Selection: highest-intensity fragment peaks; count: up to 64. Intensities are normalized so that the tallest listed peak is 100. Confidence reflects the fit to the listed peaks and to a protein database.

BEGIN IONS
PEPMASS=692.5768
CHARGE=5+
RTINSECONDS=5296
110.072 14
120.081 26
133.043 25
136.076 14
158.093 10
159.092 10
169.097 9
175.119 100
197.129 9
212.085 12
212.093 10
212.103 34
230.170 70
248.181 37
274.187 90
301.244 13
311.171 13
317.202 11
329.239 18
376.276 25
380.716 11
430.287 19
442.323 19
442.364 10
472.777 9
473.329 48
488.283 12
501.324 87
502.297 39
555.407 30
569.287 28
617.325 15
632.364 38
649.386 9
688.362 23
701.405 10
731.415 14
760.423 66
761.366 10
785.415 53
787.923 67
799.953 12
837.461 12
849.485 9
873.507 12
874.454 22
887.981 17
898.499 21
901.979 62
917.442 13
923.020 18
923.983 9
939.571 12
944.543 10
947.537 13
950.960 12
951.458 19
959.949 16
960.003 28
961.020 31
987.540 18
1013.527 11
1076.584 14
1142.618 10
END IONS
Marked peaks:
175.12	y1
488.28	y4
617.33	y5
688.36	y6
785.42	y7
898.50	y8
1013.53	y9
799.95	y12++
849.49	y13++
923.02	y14++
987.54	y15++
1142.62	y18++
317.20	b1
430.29	b2
501.32	b3
632.36	b4
760.42	b5
873.51	b6
944.54	b7
158.09	y1-NH3
473.33	a3
169.10	internal PA
212.10	internal PN
311.17	internal PNV
701.41	internal K[TMT6plex]VED
120.08	Imm-F
133.04	Imm-C(cam)
230.17	whole tag
Proposed peptide: [TMT6plex]-SIAMQIAAC[Carbamidomethyl]PNVEFVK[TMT6plex]VEDIPAEIAER, very strong
Precursor error: +3.5 ppm; Backbone bonds with an ion: 19 of 26; Order taken from the database: A8-C9, P10-V12, K16-E18, I24-E26

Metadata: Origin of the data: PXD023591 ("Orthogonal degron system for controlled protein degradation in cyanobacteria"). The sample is from Synechococcus elongatus PCC 7942 = FACHB-805. Recorded for this sample: strain: PCC 7942; method: TMT labelling, nanoLC-MS/MS Q Exactive HF-X, HCD DDA; mixed conditions: uninduced, 2 h induced, 4 h induced degron system (3 replicates each). The proteins underwent trypsin digestion.